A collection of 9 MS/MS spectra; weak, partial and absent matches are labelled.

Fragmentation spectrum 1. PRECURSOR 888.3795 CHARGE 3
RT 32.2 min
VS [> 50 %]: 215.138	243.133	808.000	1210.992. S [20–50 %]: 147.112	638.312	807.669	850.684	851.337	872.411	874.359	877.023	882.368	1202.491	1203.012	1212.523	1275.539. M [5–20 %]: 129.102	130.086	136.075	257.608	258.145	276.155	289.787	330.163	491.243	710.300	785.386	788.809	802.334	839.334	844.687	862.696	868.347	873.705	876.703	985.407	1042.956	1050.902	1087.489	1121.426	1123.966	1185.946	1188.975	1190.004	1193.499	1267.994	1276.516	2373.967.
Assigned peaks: 147.112 is y1; 276.155 is y2; 491.243 is y4; 638.312 is y5; 785.386 is y6; 872.411 is y7; 1087.489 is y9; 1123.966 is y18^2; 1210.992 is y20^2; 807.669 is y20^3; 850.684 is y21^3; 243.133 is b2; 330.163 is b3; 788.809 is b13^2; 129.102 is y1-H2O; 130.086 is y1-NH3; 258.145 is y2-H2O; 1202.491 is y20-NH3^2; 215.138 is a2; 882.368 is p-H2O^3; 136.075 is immonium Y; 808.000 is y20^3 M+1
Sequence: IESSYDKEEQSEENTSFFTNEK with a sodium ion in place of a proton (+21.982 Da); the site is not settled
Conf.: 0.90
Neutral mass: 2662.117 Da

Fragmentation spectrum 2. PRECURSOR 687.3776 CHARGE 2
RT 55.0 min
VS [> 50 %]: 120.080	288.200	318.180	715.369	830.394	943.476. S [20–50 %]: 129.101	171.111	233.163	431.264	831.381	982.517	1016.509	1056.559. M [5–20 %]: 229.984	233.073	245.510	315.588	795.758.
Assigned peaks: 288.200 is y2; 715.369 is y6; 830.394 is y7; 943.476 is y8; 1056.559 is y9; 171.111 is b2; 318.180 is b3; 431.264 is b4; 120.080 is immonium F
Sequence: GLFIIDPSQN(deam)LR
Conf.: 0.98
Formula: C62H100N16O19 | Calculated mass: 1372.7351 Da | Neutral mass: 1372.741 Da | Order not fixed by the main ion series: G1-L2, P7-N10, L11-R12

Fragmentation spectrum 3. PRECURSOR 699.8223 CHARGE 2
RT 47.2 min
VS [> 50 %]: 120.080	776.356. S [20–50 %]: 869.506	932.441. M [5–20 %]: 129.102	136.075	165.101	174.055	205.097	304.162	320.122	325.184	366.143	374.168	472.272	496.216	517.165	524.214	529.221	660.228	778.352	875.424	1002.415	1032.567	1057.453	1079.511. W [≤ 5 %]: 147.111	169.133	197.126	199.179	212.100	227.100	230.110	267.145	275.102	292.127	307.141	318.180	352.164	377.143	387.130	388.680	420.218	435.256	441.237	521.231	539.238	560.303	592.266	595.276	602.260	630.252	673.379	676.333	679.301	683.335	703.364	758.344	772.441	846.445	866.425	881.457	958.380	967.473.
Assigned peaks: 147.111 is y1; 420.218 is y3; 592.266 is y4; 679.301 is y5; 776.356 is y6; 388.680 is y6^2; 875.424 is y7; 932.441 is y8; 1079.511 is y9; 320.122 is b3; 524.214 is b5; 129.102 is y1-H2O; 758.344 is y6-H2O; 292.127 is a3; 496.216 is a5; 169.133 is internal-VP-CO; 197.126 is internal-VP; 205.097 is internal-GF; 304.162 is internal-FGV; 352.164 is internal-GFF; 517.165 is internal-PSD(cam)C(cam); 630.252 is internal-PSD(cam)C(cam)L; 120.080 is immonium F
Sequence: DGFFGVPSD(cam)C(cam)LK
Conf.: 0.75
Next best: none of these (0.25)
Neutral mass: 1397.630 Da

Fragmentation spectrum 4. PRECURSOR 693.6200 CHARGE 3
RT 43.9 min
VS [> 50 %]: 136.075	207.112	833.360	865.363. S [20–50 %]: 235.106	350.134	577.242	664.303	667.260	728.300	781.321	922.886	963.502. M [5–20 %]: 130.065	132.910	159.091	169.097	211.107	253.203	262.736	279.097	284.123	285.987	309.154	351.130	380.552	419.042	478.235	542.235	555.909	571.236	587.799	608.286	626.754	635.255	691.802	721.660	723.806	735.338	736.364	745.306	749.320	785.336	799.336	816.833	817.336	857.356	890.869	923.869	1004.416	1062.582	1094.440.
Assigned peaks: 542.235 is y4; 728.300 is y6; 799.336 is y7; 667.260 is y11^2; 723.806 is y12^2; 781.321 is y13^2; 816.833 is y14^2; 865.363 is y15^2; 577.242 is y15^3; 922.886 is y16^2; 1004.416 is y17^2; 235.106 is b2; 350.134 is b3; 1094.440 is b10; 664.303 is y6-CH4SO; 735.338 is y7-CH4SO; 691.802 is y12-CH4SO^2; 749.320 is y13-CH4SO^2; 833.360 is y15-CH4SO^2; 207.112 is a2; 169.097 is internal-PA; 279.097 is internal-YD; 284.123 is internal-DPA; 136.075 is immonium Y; 159.091 is immonium W; 817.336 is y14^2 M+1
Sequence: AYDPADLPNDWAGEGM(ox)YR with a sodium ion in place of a proton (+21.982 Da); the site is not settled
Conf.: 0.90
Neutral mass: 2077.838 Da

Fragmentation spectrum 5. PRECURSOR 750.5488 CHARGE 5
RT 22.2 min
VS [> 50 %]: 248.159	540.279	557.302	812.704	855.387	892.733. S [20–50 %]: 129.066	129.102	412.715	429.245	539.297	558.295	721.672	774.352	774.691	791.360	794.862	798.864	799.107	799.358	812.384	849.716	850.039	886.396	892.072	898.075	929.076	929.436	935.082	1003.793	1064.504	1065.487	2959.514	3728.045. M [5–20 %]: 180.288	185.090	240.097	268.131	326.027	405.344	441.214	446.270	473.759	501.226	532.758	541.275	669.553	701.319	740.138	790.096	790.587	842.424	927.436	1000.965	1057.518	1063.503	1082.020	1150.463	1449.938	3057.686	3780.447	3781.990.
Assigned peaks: 248.159 is y2; 927.436 is y8; 1064.504 is y9; 532.758 is y9^2; 1082.020 is y18^2; 721.672 is y18^3; 774.352 is y20^3; 812.704 is y21^3; 855.387 is y22^3; 898.075 is y23^3; 429.245 is b4; 557.302 is b5; 842.424 is b8; 1057.518 is b10; 129.102 is y1-H2O; 812.384 is y14-H2O^2; 539.297 is b5-H2O; 540.279 is b5-NH3; 412.715 is b8-H2O^2; 774.691 is y20^3 M+1
Sequence: KSNVQPSTSQQQDSAYTKEEM(ox)TTVHNTYSVN(deam)TK
Conf.: 0.60
Next best: KSNVQPSTSQQQDSAYTKEEM(ox)TTVHN(deam)TYSVNTK (0.25); none of these (0.15)
The doubt is over which residue is modified.
Neutral mass: 3747.708 Da

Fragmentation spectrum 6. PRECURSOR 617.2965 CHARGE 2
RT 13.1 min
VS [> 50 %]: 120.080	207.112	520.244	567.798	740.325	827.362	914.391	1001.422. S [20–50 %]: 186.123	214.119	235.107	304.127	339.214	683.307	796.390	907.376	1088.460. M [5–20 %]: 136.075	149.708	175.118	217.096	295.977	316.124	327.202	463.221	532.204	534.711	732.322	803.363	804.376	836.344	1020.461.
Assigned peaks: 175.118 is y1; 463.221 is y4; 520.244 is y5; 836.344 is y8; 907.376 is y9; 1020.461 is y10; 214.119 is b2; 327.202 is b3; 186.123 is a2
Sequence: NVLASNN(deam)GSNSR
Conf.: 0.95
Formula: C47H80N18O21 | Calculated mass: 1232.5745 Da | Neutral mass: 1232.578 Da | Order not fixed by the main ion series: N1-V2, S5-N7, S9-S11

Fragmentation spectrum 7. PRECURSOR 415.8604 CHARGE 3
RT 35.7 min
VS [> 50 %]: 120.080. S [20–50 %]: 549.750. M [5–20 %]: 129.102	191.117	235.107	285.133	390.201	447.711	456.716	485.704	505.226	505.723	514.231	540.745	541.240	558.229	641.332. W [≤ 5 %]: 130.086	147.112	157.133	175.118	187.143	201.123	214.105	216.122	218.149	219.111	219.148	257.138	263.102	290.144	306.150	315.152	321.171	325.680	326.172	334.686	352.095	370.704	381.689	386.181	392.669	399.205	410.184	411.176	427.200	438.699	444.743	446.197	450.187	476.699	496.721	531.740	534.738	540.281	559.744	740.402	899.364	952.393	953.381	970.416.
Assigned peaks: 147.112 is y1; 218.149 is y2; 399.205 is y7^2; 456.716 is y8^2; 514.231 is y9^2; 549.750 is y10^2; 219.111 is b2; 129.102 is y1-H2O; 130.086 is y1-NH3; 201.123 is y2-NH3; 390.201 is y7-H2O^2; 447.711 is y8-H2O^2; 505.226 is y9-H2O^2; 505.723 is y9-NH3^2; 540.745 is y10-H2O^2; 541.240 is y10-NH3^2; 191.117 is a2; 410.184 is p-NH3^3; 120.080 is immonium F
Sequence: FADDESIVIAK with a calcium ion in place of two protons (+37.947 Da) (unlocalised)
Conf.: 0.90
Neutral mass: 1244.559 Da

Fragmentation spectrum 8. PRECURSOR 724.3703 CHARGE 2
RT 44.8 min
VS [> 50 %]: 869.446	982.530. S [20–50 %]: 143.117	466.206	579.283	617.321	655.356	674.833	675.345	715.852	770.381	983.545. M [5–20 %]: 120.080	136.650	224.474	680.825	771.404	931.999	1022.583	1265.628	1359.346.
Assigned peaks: 655.356 is y5; 770.381 is y6; 869.446 is y7; 982.530 is y8; 617.321 is y10^2; 674.833 is y11^2; 466.206 is b4; 579.283 is b5; 715.852 is p-NH3^2; 120.080 is immonium F
Sequence: VN(deam)NHLVDVFYAR
Conf.: 0.95
Formula: C66H98N18O19 | Calculated mass: 1446.7256 Da | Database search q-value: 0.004 | Neutral mass: 1446.726 Da | Order not fixed by the main ion series: N3-H4, V8-R12

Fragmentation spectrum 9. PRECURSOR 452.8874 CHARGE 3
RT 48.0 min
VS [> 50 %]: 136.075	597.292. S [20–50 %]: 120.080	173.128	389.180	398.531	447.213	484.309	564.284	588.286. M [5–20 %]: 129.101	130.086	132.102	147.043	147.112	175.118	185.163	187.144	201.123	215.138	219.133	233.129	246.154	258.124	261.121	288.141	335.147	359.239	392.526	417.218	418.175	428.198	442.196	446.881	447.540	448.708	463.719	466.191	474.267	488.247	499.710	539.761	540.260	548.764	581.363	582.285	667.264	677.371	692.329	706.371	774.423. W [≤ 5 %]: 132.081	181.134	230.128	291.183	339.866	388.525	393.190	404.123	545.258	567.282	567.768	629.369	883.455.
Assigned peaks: 175.118 is y1; 246.154 is y2; 359.239 is y3; 474.267 is y4; 448.708 is y8^2; 548.764 is y10^2; 597.292 is y11^2; 398.531 is y11^3; 261.121 is b2; 539.761 is y10-H2O^2; 588.286 is y11-H2O^2; 233.129 is a2; 446.881 is p-H2O^3; 447.213 is p-NH3^3; 136.075 is immonium Y; 540.260 is y10-H2O^2 M+1
Sequence: YPSLAIAEDIAR with a calcium ion in place of two protons (+37.947 Da) (unlocalised)
Conf.: 0.90
Neutral mass: 1355.640 Da

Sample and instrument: This sample is of Caenorhabditis elegans origin. Conditions of this sample: material: embryos; treatment: heat stress (26 °C); extract: GFP-Trap immunoprecipitation. Protease: trypsin. The instrument was Orbitrap Exploris 480, and the fragmentation method was HCD.